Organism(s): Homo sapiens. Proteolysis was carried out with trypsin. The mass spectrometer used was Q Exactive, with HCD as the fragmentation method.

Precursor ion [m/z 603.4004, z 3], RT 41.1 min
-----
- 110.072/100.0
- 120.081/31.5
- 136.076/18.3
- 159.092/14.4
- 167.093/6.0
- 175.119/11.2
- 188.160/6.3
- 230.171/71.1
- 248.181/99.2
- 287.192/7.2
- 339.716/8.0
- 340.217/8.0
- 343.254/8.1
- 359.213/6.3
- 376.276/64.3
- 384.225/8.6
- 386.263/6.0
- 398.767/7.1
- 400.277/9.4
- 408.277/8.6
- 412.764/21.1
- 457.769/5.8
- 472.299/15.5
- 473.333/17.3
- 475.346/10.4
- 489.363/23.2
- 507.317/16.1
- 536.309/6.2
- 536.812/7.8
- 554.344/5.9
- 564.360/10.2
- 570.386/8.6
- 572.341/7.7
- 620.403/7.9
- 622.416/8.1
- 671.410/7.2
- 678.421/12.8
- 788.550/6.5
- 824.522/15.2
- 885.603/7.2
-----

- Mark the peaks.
    376.276 y1
  489.363 y2
  788.550 y5
  885.603 y6
  824.522 b5
  412.764 b5^2
  554.344 b8^2
  386.263 y5-NH3^2
  230.171 intact tag

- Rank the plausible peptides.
  (+229.16)-RLPVEVPSVILK(+229.16)
Probability: 0.99
Could also be: n/a

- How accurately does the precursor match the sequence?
  Calculated m/z: 603.3973; error: +5.1 ppm.

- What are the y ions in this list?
  y1, y2, y5 and y6.